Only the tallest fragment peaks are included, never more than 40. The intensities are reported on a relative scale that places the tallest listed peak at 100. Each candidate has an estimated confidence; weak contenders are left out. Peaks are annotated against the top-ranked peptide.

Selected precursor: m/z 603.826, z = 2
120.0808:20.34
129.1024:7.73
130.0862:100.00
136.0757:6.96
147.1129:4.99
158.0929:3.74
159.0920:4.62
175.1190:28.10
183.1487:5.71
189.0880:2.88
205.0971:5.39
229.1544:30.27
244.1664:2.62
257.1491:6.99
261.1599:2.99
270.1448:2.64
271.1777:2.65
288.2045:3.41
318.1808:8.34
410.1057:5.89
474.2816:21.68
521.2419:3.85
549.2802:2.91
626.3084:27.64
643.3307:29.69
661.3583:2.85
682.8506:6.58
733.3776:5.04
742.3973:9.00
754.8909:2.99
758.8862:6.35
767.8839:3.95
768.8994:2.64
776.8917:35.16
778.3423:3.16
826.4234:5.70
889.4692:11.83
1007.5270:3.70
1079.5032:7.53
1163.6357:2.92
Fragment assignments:
* 175.1190 = y_1
* 643.3307 = y_5
* 742.3973 = y_6
* 889.4692 = y_7
* 205.0971 = b_2
* 318.1808 = b_3
* 158.0929 = y_1-NH3
* 626.3084 = y_5-NH3
* 120.0808 = imm. F
* 159.0920 = imm. W
Top candidate: FGLFVPQGWR
Probability correct: 0.99
Also possible: nothing close
Mods: none
Intensity explained: 33%
Measured neutral mass: 1205.637 Da

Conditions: Protease for the digest: trypsin. Instrument: Q Exactive HF, HCD.